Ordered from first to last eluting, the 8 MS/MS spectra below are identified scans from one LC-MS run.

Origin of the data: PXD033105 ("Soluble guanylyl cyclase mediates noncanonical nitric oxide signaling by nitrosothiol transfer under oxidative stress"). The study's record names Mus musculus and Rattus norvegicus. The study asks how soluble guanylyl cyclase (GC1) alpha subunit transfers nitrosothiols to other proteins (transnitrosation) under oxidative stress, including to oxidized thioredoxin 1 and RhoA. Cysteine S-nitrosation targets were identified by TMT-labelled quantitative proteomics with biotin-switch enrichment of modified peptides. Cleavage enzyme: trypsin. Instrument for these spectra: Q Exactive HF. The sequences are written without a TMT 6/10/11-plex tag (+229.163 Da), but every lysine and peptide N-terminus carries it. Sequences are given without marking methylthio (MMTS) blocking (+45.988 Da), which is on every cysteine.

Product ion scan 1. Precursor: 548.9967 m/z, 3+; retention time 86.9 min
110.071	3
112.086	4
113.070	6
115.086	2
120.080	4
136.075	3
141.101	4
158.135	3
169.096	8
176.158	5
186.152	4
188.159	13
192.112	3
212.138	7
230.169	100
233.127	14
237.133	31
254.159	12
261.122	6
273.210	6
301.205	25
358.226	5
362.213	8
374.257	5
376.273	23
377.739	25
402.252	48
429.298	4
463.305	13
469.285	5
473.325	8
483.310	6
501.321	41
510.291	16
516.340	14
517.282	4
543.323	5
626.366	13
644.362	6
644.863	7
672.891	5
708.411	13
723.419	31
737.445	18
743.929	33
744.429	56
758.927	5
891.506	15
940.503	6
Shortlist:
* ATVPRPAPYSK, probability 99%
Stretches of unproven order: P4-R5, P6-A7
Interpreted peaks:
immonium R-NH3: 112.086
immonium Y: 136.075
internal PA-CO: 141.101
internal PA: 169.096
tag ion: 230.169
internal PY-CO: 233.127
internal PR: 254.159
internal PY: 261.122
a(1): 273.210
b(1): 301.205
y(4)++: 362.213
a(2): 374.257
y(1): 376.273
b(5)++: 377.739
b(2): 402.252
y(2): 463.305
a(3): 473.325
b(3)-H2O: 483.310
b(3): 501.321
precursor-NH3+++: 543.323
y(3): 626.366
y(10)++: 672.891
y(4): 723.419
b(5)-NH3: 737.445
y(6): 891.506

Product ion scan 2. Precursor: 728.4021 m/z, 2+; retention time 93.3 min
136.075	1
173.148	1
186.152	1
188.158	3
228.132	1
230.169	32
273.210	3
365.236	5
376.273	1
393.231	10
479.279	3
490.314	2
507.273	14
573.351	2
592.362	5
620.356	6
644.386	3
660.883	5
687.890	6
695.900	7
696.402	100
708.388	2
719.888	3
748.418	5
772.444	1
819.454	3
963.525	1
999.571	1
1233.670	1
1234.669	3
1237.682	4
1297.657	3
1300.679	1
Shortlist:
* YNLQAM[Oxidation]NK, probability 99%
Stretches of unproven order: none
Interpreted peaks:
immonium Y: 136.075
tag ion: 230.169
a(1): 365.236
y(1): 376.273
b(1): 393.231
a(2): 479.279
y(2): 490.314
b(2): 507.273
y(3)-CH4SO: 573.351
a(3): 592.362
b(3): 620.356
y(4)-CH4SO: 644.386
precursor-CH4SO++: 696.402
y(4): 708.388
precursor-NH3++: 719.888
b(4): 748.418
y(5)-CH4SO: 772.444
b(5): 819.454
y(7)-CH4SO: 999.571

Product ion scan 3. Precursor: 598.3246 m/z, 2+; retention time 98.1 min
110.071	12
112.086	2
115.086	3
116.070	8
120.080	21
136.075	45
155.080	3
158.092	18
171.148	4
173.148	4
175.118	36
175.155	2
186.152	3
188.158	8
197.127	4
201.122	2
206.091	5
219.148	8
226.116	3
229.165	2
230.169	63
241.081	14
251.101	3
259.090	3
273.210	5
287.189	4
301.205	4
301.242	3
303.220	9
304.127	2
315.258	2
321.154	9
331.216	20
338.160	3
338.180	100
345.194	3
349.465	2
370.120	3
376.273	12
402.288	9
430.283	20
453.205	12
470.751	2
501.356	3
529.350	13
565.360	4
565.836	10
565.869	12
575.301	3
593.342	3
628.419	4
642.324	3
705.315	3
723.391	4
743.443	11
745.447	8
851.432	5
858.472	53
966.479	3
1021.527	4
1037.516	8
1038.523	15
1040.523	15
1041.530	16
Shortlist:
* TVVVDDYR, probability 99%
Stretches of unproven order: none
Interpreted peaks:
immonium R-NH3: 112.086
immonium Y: 136.075
y(1)-NH3: 158.092
y(1): 175.118
tag ion: 230.169
a(1): 303.220
y(2)-NH3: 321.154
b(1): 331.216
y(2): 338.180
a(2): 402.288
b(2): 430.283
y(3): 453.205
a(3): 501.356
b(3): 529.350
b(4): 628.419
b(5): 743.443
b(6): 858.472
b(7): 1021.527

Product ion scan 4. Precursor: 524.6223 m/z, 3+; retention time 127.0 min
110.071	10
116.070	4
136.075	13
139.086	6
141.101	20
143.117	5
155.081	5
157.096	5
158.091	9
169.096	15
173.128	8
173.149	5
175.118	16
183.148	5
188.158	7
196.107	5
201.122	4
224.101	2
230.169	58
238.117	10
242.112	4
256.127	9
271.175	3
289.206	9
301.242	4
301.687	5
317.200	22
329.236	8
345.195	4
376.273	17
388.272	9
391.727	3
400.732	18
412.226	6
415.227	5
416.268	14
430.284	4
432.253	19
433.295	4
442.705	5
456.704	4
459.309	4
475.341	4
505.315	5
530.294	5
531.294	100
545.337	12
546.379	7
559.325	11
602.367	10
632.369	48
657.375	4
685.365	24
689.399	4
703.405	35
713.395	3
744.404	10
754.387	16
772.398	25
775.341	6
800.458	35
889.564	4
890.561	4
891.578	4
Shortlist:
* SVDPGSPASLSGLR, probability 99%
Stretches of unproven order: P4-G5, S11-L13
Interpreted peaks:
internal PA-CO: 141.101
internal PG: 155.081
y(1)-NH3: 158.091
internal PA: 169.096
internal SL-CO: 173.128
y(1): 175.118
internal SL: 201.122
internal PGS-H2O: 224.101
tag ion: 230.169
internal SPA-H2O: 238.117
internal PGS: 242.112
internal SPA: 256.127
y(2)-NH3: 271.175
a(1): 289.206
b(1): 317.200
a(2): 388.272
y(8)-H2O++: 391.727
y(8)++: 400.732
y(4)-NH3: 415.227
b(2): 416.268
y(4): 432.253
b(3): 531.294
y(5): 545.337
y(6): 632.369
a(5): 657.375
b(5): 685.365
y(7): 703.405
a(6): 744.404
b(6)-H2O: 754.387
b(6): 772.398
y(8): 800.458

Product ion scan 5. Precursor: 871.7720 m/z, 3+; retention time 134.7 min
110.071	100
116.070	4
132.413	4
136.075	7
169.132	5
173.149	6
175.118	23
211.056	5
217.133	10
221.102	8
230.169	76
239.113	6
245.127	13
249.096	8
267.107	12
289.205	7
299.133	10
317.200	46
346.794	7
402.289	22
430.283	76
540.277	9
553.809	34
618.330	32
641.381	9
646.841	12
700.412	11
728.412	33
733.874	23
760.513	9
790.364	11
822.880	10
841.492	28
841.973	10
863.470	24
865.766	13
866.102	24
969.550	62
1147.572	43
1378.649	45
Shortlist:
* SLPGGSLQHEGSSPFLTEANAER, probability 99%
Stretches of unproven order: P3-G5, P14-L16, T17-E22
Interpreted peaks:
immonium H: 110.071
y(1): 175.118
internal PF-CO: 217.133
tag ion: 230.169
internal HE-CO: 239.113
internal PF: 245.127
internal HE-H2O: 249.096
internal HE: 267.107
a(1): 289.205
internal PGGS: 299.133
b(1): 317.200
a(2): 402.289
b(2): 430.283
internal PGGSLQ: 540.277
b(9)++: 553.809
b(10)++: 618.330
b(5): 641.381
b(11)++: 646.841
a(6): 700.412
b(6): 728.412
b(13)++: 733.874
y(7): 790.364
y(15)++: 822.880
b(7): 841.492
precursor-H2O+++: 865.766
precursor-NH3+++: 866.102
b(8): 969.550
y(10): 1147.572
y(13): 1378.649

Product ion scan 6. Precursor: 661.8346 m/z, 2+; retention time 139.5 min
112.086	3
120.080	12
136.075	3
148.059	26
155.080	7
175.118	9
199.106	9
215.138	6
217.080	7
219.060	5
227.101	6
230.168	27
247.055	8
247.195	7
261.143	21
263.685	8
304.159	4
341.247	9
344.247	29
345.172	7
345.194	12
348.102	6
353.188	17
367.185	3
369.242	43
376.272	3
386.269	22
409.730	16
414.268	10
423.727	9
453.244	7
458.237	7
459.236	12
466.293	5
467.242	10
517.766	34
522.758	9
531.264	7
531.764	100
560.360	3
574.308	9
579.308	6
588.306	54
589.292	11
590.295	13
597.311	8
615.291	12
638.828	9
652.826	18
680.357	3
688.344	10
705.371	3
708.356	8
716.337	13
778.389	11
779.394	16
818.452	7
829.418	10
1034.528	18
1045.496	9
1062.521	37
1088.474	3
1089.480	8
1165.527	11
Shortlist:
* RPCTLSELE, probability 99%
Stretches of unproven order: P2-T4
Interpreted peaks:
immonium R-NH3: 112.086
y(1): 148.059
internal TL: 215.138
internal SE: 217.080
internal PC-CO: 219.060
tag ion: 230.168
internal PC: 247.055
y(2): 261.143
internal PCT: 348.102
b(4)++: 367.185
b(1): 386.269
b(5)++: 423.727
b(6)-H2O++: 458.237
b(2)-NH3: 466.293
b(6)++: 467.242
b(7)-H2O++: 522.758
b(7)++: 531.764
b(8)++: 588.306
y(5): 590.295
b(3)-NH3: 615.291
precursor-H2O++: 652.826
b(4)-NH3: 716.337
b(5)-NH3: 829.418
a(7): 1034.528
b(7)-NH3: 1045.496
b(7): 1062.521

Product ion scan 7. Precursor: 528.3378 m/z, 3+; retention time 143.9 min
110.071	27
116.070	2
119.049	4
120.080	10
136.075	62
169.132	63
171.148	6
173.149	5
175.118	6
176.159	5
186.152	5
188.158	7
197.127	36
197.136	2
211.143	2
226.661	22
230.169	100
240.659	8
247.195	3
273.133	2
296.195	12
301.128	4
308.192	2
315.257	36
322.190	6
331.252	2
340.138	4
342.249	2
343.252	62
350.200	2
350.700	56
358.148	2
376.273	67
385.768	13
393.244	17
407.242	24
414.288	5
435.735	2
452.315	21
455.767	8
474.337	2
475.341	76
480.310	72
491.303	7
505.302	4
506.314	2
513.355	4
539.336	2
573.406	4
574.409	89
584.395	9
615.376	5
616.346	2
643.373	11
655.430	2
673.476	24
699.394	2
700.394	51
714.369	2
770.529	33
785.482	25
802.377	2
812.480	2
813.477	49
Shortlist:
* LHYGLPVVVK, probability 99%
Stretches of unproven order: none
Interpreted peaks:
immonium H: 110.071
immonium Y: 136.075
internal PV-CO: 169.132
internal PV: 197.127
internal LP: 211.143
tag ion: 230.169
b(2)++: 240.659
internal HY-CO: 273.133
internal PVV: 296.195
internal HY: 301.128
a(1): 315.257
b(3)++: 322.190
b(1): 343.252
b(4)++: 350.700
internal HYG: 358.148
y(1): 376.273
y(5)++: 385.768
b(5)++: 407.242
a(2): 452.315
b(6)++: 455.767
y(2): 475.341
b(2): 480.310
b(7)++: 505.302
y(3): 574.409
a(3): 615.376
b(3): 643.373
y(4): 673.476
b(4): 700.394
y(5): 770.529
a(5): 785.482
b(5): 813.477

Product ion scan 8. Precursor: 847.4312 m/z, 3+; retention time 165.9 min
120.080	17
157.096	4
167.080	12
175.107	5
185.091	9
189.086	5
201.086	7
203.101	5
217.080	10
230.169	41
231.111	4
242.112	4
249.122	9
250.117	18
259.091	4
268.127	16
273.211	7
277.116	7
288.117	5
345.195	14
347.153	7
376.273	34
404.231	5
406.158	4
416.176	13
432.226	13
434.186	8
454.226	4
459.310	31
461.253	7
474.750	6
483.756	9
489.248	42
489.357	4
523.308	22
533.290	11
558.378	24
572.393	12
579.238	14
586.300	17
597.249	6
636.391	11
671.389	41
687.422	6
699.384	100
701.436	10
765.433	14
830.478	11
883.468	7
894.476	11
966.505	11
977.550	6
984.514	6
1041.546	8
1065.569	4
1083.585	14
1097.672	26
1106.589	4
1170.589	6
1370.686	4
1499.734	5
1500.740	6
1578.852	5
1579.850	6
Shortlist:
* DSGPLPSTVSEAEFEEIM[Oxidation]K, probability 99%
Stretches of unproven order: P6-S7, S10-A12
Interpreted peaks:
immonium F: 120.080
internal PS-CO: 157.096
internal PS-H2O: 167.080
internal PS: 185.091
internal ST: 189.086
internal EA: 201.086
internal SE: 217.080
tag ion: 230.169
internal SGP: 242.112
internal EF-CO: 249.122
internal EE: 259.091
internal EF: 277.116
internal SEA: 288.117
b(1): 345.195
y(1): 376.273
a(2): 404.231
internal EFE: 406.158
b(2): 432.226
y(2)-CH4SO: 459.310
a(3): 461.253
b(3): 489.248
y(2): 523.308
y(3)-CH4SO: 572.393
b(4): 586.300
y(3): 636.391
a(5): 671.389
b(5): 699.384
y(4)-CH4SO: 701.436
y(4): 765.433
y(5)-CH4SO: 830.478
b(7): 883.468
y(5): 894.476
b(8)-H2O: 966.505
y(6)-CH4SO: 977.550
b(8): 984.514
y(6): 1041.546
b(9)-H2O: 1065.569
b(9): 1083.585
y(7)-CH4SO: 1106.589
y(7): 1170.589
b(12): 1370.686
b(13): 1499.734
b(13) isotope: 1500.740